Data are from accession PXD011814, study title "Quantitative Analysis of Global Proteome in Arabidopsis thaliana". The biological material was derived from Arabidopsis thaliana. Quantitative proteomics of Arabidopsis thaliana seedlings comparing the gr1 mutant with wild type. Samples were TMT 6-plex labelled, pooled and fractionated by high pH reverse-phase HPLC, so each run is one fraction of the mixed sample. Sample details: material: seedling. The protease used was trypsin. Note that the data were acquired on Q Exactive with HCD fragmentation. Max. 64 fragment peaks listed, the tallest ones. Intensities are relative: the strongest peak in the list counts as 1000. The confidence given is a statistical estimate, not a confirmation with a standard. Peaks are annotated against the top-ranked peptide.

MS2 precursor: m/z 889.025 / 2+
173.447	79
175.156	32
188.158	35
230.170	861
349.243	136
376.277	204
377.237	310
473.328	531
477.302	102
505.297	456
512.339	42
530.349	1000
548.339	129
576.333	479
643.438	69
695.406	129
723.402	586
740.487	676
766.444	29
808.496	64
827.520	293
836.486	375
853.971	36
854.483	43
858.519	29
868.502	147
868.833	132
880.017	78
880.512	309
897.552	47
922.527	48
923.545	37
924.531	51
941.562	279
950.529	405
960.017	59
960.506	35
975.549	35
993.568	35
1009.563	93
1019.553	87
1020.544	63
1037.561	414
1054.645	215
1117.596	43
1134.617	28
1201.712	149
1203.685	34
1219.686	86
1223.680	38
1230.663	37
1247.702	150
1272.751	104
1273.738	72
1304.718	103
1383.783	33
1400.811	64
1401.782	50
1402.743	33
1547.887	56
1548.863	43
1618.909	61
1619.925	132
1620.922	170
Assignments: 376.277: y1, 473.328: y2, 530.349: y3, 643.438: y4, 740.487: y5, 827.520: y6, 941.562: y7, 1054.645: y8, 1201.712: y9, 1272.751: y10, 1400.811: y11, 377.237: b1, 505.297: b2, 576.333: b3, 723.402: b4, 836.486: b5, 950.529: b6, 1037.561: b7, 1134.617: b8, 1247.702: b9, 1304.718: b10, 1401.782: b11, 512.339: y3-H2O, 923.545: y7-H2O, 924.531: y7-NH3, 1019.553: b7-H2O, 1020.544: b7-NH3, 1117.596: b8-NH3, 1230.663: b9-NH3, 349.243: a1, 477.302: a2, 548.339: a3, 695.406: a4, 808.496: a5, 1009.563: a7, 880.017: prec-H2O^2+, 880.512: prec-NH3^2+, 230.170: whole tag
Top candidate: (tmt)-FQAFLNSPIGPK(tmt)
Confidence: 99%
Mods: a TMT 6/10/11-plex tag on the N-terminus and a TMT 6/10/11-plex tag on K12
Intensity explained: 85%
Backbone bonds with an ion: 11 of 11
Organism: Arabidopsis thaliana
Order not shown by the fragments: none